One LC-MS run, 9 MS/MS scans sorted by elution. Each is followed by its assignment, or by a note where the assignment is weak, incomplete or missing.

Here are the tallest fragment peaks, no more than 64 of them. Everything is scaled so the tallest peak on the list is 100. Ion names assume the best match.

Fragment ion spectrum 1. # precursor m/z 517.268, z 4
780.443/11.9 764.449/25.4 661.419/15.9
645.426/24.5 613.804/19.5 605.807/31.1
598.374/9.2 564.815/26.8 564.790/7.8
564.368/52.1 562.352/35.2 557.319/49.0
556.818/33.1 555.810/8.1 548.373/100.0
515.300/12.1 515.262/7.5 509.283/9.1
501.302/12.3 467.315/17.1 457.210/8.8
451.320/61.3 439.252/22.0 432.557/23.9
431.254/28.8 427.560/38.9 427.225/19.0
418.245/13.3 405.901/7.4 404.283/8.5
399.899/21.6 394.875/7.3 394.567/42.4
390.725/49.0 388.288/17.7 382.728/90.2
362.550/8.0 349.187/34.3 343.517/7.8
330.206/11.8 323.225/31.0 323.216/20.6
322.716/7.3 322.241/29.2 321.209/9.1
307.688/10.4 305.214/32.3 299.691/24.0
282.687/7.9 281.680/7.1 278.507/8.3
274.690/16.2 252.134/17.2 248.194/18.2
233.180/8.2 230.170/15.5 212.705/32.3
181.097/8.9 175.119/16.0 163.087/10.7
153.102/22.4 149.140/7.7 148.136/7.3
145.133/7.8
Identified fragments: nothing assigned
Putative IDs: none found

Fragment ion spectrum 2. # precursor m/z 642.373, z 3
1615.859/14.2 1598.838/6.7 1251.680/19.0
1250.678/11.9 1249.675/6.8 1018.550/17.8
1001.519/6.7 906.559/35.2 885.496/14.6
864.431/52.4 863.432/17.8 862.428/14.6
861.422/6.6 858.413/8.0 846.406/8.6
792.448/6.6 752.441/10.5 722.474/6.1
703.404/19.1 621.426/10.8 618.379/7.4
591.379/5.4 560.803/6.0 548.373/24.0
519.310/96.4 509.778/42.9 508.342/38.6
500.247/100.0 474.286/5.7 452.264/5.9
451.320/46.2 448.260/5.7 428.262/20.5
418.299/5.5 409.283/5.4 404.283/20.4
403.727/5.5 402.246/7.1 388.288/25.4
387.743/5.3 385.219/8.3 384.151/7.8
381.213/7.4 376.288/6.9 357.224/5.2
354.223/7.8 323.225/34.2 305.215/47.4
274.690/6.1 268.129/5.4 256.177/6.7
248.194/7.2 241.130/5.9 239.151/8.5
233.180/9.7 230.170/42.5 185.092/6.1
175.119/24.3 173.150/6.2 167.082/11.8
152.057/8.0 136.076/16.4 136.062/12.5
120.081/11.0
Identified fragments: 451.320 y1, 508.342 y2, 621.426 y3, 722.474 y4, 906.559 y6, 703.404 y10++, 404.283 b1, 519.310 b2, 618.379 b3, 387.743 b4++, 452.264 b5++, 1018.550 b6, 509.778 b6++, 1001.519 b6-NH3, 376.288 a1, 385.219 internal-VRE, 500.247 internal-DVRE, 305.215 tag ion
Putative IDs:
  (+304.21)-VDVREDPSTLGK(+304.21) as its M+1 isotope [high]
Molecular formula: C71[13C]14H144N18[15N]4O27 | Share of listed intensity explained: 48% | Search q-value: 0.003 | From protein: Proliferation marker protein Ki-67 (Mki67, E9PVX6) | Protein's organism: Mus musculus

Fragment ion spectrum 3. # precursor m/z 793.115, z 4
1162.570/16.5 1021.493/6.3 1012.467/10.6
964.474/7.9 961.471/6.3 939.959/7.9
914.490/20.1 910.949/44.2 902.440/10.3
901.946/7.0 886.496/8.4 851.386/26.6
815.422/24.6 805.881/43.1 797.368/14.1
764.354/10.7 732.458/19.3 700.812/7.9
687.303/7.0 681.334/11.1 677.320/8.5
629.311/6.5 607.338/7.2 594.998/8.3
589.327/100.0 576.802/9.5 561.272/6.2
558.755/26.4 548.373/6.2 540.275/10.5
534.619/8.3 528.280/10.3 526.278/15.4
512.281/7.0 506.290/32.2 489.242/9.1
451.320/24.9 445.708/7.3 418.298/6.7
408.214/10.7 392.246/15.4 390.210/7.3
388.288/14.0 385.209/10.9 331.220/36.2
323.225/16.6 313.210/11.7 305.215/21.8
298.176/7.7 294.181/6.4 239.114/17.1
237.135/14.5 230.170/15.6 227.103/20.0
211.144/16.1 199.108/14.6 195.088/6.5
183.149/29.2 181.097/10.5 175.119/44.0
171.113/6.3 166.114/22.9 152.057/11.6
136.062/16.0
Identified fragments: 175.119 y1, 331.220 y2, 166.114 y2++, 445.708 y7++, 558.755 y9++, 392.246 b1, 506.290 b2, 687.303 b3, 1012.467 b6, 313.210 y2-H2O, 629.311 y5-H2O, 700.812 y12-H3PO4++, 805.881 y14-H3PO4++, 910.949 y16-H3PO4++, 961.471 y17-H3PO4++, 589.327 b3-H3PO4, 815.422 b5-H3PO4, 914.490 b6-H3PO4, 526.278 b7-H3PO4++, 576.802 b8-H3PO4++, 171.113 internal-TP-CO, 181.097 internal-TP-H2O, 183.149 internal-PL-CO, 199.108 internal-TP, 211.144 internal-PL, 227.103 internal-PE, 237.135 internal-VH, 239.114 internal-HT, 298.176 internal-PIS, 305.215 tag ion
Putative IDs:
  (+304.21)-SNT(+79.97)PEVHTPLPISQS(+79.97)PENESNDRR as its M+1 isotope [medium]
  (+304.21)-SNT(+79.97)PEVHTPLPIS(+79.97)QSPENESNDRR as its M+1 isotope [very low]
From protein: Histone-lysine N-methyltransferase 2A (Kmt2a, P55200) | Protein's organism: Mus musculus

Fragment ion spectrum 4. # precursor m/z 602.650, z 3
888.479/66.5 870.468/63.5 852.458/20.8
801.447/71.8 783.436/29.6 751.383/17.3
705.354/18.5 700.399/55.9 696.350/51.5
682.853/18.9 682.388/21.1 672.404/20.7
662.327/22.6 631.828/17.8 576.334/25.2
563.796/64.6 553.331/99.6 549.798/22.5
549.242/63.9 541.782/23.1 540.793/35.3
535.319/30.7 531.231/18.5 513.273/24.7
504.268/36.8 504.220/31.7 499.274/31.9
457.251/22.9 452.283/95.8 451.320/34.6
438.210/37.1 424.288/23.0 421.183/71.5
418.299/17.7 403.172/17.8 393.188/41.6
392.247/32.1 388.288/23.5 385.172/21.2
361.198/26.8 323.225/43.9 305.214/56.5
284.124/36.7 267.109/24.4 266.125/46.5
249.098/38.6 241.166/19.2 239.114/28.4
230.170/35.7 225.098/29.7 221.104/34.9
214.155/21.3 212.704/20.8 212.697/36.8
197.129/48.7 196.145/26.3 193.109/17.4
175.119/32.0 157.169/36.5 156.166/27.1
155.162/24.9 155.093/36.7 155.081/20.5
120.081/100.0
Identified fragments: 452.283 b1, 553.331 b2, 700.399 b3, 801.447 b4, 888.479 b5, 513.273 b6++, 563.796 b7++, 705.354 b10++, 662.327 y6-H2O, 535.319 b2-H2O, 682.388 b3-H2O, 783.436 b4-H2O, 870.468 b5-H2O, 504.268 b6-H2O++, 631.828 b9-H2O++, 696.350 b10-H2O++, 424.288 a1, 672.404 a3, 284.124 internal-PGE, 385.172 internal-TPGE, 393.188 internal-HTPG, 421.183 internal-PGEH, 549.242 internal-PGEHQ, 120.081 Imm-F, 305.214 tag ion
Putative IDs:
  (+304.21)-FTFTSHTPGEHQI [fairly high]
Molecular formula: C76[13C]7H121N19[15N]2O24 | Share of listed intensity explained: 52% | From protein: Transmembrane emp24 domain-containing protein 9 (Tmed9, Q99KF1) | Protein's organism: Mus musculus

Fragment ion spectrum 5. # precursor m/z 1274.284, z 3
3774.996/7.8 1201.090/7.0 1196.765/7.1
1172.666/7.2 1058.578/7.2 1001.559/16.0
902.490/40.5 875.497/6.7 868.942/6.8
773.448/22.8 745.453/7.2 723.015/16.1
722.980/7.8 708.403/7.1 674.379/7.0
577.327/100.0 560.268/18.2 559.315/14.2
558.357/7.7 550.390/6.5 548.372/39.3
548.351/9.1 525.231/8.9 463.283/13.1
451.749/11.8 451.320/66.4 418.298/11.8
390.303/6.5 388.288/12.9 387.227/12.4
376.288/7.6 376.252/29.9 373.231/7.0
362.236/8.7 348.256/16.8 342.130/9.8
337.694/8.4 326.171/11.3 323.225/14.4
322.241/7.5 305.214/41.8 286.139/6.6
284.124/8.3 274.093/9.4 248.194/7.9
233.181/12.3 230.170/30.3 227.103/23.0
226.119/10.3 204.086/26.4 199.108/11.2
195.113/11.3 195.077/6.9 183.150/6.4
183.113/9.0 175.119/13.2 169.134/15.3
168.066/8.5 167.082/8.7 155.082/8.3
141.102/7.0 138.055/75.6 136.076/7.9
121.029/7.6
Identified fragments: 451.320 y1, 548.372 y2, 708.403 y3, 376.252 b1, 463.283 b2, 577.327 b3, 674.379 b4, 773.448 b5, 902.490 b6, 1001.559 b7, 1058.578 b8, 559.315 b3-H2O, 348.256 a1, 745.453 a5, 286.139 internal-EVG, 326.171 internal-PVE, 342.130 internal-PED, 305.214 tag ion
Putative IDs:
  (+304.21)-ASNPVEVGIQVT(+79.97)PEDDDC(+57.02)LSTSSRGIC(+57.02)PK(+304.21) as its M+1 isotope [low]
  (+304.21)-ASNPVEVGIQVTPEDDDC(+57.02)LSTSS(+79.97)RGIC(+57.02)PK(+304.21) as its M+1 isotope [very low]
  (+304.21)-ASNPVEVGIQVTPEDDDC(+57.02)LSTS(+79.97)SRGIC(+57.02)PK(+304.21) as its M+1 isotope [very low]
  (+304.21)-ASNPVEVGIQVTPEDDDC(+57.02)LS(+79.97)TSSRGIC(+57.02)PK(+304.21) as its M+1 isotope [very low]

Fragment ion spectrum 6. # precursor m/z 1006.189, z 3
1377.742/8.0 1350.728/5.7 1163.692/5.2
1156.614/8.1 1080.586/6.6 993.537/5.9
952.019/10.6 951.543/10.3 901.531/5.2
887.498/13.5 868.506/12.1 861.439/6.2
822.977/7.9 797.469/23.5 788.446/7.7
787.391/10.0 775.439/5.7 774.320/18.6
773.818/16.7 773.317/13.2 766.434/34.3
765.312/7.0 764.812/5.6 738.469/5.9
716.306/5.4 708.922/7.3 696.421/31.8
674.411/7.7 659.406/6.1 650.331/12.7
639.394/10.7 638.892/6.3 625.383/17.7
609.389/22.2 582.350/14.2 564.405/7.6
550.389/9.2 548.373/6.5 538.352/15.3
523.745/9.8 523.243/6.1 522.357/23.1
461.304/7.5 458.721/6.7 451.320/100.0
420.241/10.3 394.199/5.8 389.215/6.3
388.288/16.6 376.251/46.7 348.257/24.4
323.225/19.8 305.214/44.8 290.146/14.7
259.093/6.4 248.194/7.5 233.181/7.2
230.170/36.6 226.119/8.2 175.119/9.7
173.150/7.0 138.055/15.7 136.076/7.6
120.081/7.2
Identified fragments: 451.320 y1, 522.357 y2, 609.389 y3, 696.421 y4, 797.469 y5, 868.506 y6, 376.251 b1, 1163.692 b5, 582.350 b5++, 638.892 b6++, 674.411 b7++, 951.543 y7-CH4SO, 1080.586 y8-CH4SO, 708.922 b8-H3PO4++, 766.434 b9-H3PO4++, 822.977 b10-H3PO4++, 887.498 b11-H3PO4++, 952.019 b12-H3PO4++, 348.257 a1, 259.093 internal-EE, 659.406 internal-PK(+304.21)E, 788.446 internal-PK(+304.21)EE, 901.531 internal-PK(+304.21)EEL, 305.214 tag ion, 639.394 b6++ iso1
Putative IDs:
  (+304.21)-APK(+304.21)EELAS(+79.97)DLEEM(+15.99)ATSSAK(+304.21) as its M+1 isotope [high]
Molecular formula: C107[13C]21H215N24[15N]6O47PS | Share of listed intensity explained: 55% | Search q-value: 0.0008 | From protein: Nucleolar protein 56 (Nop56, Q9D6Z1) | Protein's organism: Mus musculus

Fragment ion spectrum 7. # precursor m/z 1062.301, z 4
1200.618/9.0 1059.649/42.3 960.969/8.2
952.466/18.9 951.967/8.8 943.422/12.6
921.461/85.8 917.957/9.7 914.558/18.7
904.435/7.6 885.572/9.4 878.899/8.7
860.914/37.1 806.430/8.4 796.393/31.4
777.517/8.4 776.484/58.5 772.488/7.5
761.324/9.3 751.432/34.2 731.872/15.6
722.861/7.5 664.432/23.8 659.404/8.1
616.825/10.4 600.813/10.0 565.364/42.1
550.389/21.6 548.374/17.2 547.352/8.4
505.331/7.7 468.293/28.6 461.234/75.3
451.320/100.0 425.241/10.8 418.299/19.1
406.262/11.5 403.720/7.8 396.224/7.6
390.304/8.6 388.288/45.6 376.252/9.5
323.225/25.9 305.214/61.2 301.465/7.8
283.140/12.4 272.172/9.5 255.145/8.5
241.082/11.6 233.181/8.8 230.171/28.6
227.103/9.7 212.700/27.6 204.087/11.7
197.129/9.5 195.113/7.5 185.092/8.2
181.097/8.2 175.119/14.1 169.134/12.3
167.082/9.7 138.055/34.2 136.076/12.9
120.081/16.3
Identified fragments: 548.374 y2, 806.430 b4, 403.720 b4++, 921.461 b5, 461.234 b5++, 616.825 b8++, 731.872 b10++, 796.393 b11++, 860.914 b12++, 960.969 b14++, 904.435 b5-NH3, 722.861 b10-H2O++, 951.967 b14-H2O++, 952.466 b14-NH3++, 136.076 Imm-Y, 305.214 tag ion
Putative IDs:
  (+304.21)-SREEDPTLTEEEISAMYSSVNK(+304.21)P(+15.99)GQSAHK(+304.21)P [medium]
  (+304.21)-SREEDPTLTEEEISAM(+15.99)YSSVNK(+304.21)PGQSAHK(+304.21)P [very low]
From protein: Phosphoprotein associated with glycosphingolipid-enriched microdomains 1 (Pag1, Q3U1F9) | Protein's organism: Mus musculus

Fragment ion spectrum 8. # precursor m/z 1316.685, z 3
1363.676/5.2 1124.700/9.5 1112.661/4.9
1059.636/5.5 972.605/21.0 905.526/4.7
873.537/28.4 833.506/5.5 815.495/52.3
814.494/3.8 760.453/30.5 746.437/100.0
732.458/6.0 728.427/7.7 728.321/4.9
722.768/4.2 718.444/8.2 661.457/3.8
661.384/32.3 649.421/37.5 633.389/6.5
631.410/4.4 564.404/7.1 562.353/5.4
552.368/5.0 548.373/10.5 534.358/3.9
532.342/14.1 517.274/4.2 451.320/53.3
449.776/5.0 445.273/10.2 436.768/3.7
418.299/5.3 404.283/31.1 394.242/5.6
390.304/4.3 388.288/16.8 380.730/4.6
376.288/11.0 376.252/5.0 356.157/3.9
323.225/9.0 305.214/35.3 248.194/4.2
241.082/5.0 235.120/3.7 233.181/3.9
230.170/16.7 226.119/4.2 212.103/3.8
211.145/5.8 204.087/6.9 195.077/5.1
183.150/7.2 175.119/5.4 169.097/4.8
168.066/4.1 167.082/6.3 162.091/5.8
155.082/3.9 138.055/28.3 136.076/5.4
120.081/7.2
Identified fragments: 451.320 y1, 552.368 y2, 649.421 y3, 404.283 b1, 532.342 b2, 661.384 b3, 760.453 b4, 873.537 b5, 972.605 b6, 1059.636 b7, 534.358 y2-H2O, 631.410 y3-H2O, 718.444 y4-H3PO4, 815.495 y5-H3PO4, 1124.700 y8-H3PO4, 1112.661 b8-H2O, 376.288 a1, 633.389 a3, 732.458 a4, 155.082 internal-PG, 183.150 internal-LP-CO, 211.145 internal-LP, 235.120 internal-HP, 356.157 internal-PGNS, 305.214 tag ion
Putative IDs:
  (+304.21)-VQEVLVSAEEETEHPGNSATEALPLVPS(+79.97)PTK(+304.21) as its M+1 isotope [fairly high]
Molecular formula: C157[13C]14H279N38[15N]4O61P | Share of listed intensity explained: 55% | From protein: Hemogen (Hemgn, Q9ERZ0) | Protein's organism: Mus musculus

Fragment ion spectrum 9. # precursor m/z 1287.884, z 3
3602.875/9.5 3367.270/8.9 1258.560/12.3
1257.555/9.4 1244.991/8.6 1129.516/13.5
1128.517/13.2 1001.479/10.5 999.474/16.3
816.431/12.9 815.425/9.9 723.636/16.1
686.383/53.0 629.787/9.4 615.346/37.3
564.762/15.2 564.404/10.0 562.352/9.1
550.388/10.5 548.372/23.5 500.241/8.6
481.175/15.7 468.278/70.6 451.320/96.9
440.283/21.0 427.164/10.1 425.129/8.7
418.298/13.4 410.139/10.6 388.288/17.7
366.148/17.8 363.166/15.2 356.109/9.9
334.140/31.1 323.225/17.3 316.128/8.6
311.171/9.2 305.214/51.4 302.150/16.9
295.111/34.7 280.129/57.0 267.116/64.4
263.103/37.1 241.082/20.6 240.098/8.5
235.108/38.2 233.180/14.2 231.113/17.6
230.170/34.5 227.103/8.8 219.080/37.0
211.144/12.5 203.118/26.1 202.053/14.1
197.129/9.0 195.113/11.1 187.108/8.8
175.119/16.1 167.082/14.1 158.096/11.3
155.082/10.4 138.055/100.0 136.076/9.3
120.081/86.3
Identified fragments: 175.119 y1, 1258.560 y9, 629.787 y9++, 468.278 b1, 999.474 b6, 1128.517 b7, 440.283 a1, 120.081 Imm-F, 136.076 Imm-Y, 305.214 tag ion, 1129.516 b7 iso1
Putative IDs:
  (+304.21)-YEEGESEAES(+79.97)ITSFM(+15.99)DVSNPFHQLY(+79.97)DTVR as its M+1 isotope [very low]
  (+304.21)-YEEGESEAESITSFM(+15.99)DVS(+79.97)NPFHQLY(+79.97)DTVR as its M+1 isotope [very low]
  (+304.21)-YEEGESEAESITS(+79.97)FM(+15.99)DVSNPFHQLY(+79.97)DTVR as its M+1 isotope [very low]
  (+304.21)-YEEGESEAESIT(+79.97)SFM(+15.99)DVSNPFHQLY(+79.97)DTVR as its M+1 isotope [very low]

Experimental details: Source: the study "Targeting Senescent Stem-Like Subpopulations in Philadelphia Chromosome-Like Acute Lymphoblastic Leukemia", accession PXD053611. Origin (species): Mus musculus. Cells were lysed, digested, desalted and labelled with TMT16, then pooled. The pool was separated by high-pH HPLC into 40 fractions concatenated to 20. Phosphopeptides were enriched with TiO2 and analysed on a Q Exactive HF. The sample: run type: fraction series; material: leukemia cells from xenograft; health: CRLF2-rearranged Ph-like B-cell acute lymphoblastic leukemia; treatment: ruxolitinib in vivo; extract: TiO2 phosphopeptide enrichment; mixed channels: ruxolitinib 0, 3, 7, 28, 56 days in two xenograft models; fraction: 14. Protein cleavage by trypsin. Spectra were acquired by HCD fragmentation; the instrument was Q Exactive HF.